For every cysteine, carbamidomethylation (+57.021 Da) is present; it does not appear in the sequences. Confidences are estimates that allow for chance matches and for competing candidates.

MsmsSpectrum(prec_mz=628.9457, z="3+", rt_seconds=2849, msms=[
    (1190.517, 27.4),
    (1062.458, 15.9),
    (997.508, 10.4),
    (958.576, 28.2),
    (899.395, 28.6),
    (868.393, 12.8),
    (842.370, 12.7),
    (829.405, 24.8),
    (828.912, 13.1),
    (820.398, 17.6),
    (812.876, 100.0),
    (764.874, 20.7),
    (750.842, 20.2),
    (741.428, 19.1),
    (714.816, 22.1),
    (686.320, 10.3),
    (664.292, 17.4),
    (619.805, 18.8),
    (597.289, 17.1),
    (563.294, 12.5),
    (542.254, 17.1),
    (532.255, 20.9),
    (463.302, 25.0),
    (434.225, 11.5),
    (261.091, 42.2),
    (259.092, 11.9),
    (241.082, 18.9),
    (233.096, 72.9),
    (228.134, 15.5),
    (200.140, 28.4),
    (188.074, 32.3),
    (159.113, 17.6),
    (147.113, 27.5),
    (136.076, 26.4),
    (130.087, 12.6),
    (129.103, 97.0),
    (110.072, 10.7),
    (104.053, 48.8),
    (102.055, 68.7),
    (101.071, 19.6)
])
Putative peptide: MEPVTHGAYGGGMYGTEK
Match confidence: 99%
Modifications: none
Error: -1.6 ppm
Share of listed intensity explained: 65%
Order not fixed by the main ion series: M1-E2, P3-V4, G7-A8, G11-M13, G15-E17
Peak identities:
  147.113 y1 +K
  434.225 y4 +GTE
  597.289 y5 +Y
  842.370 y8 +GGM
  899.395 y9 +G
  1062.458 y10 +Y
  1190.517 y12 +GA
  664.292 y13^2 +H
  714.816 y14^2 +T
  812.876 y16^2 +PV
  542.254 y16^3
  261.091 b2 +ME
  129.103 y1-18
  130.087 y1-17
  868.393 y17-18^2
  233.096 a2
  563.294 int. PVTHGA
  102.055 E immonium
  104.053 M immonium
  110.072 H immonium
  136.076 Y immonium

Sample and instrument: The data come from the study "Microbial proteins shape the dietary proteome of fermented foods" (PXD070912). Experimental condition: material: tempeh; extract: SDS lysate, S-Trap tryptic peptides. The protease used was trypsin. The peptide ions were fragmented by HCD; the mass spectrometer was Orbitrap Exploris 480.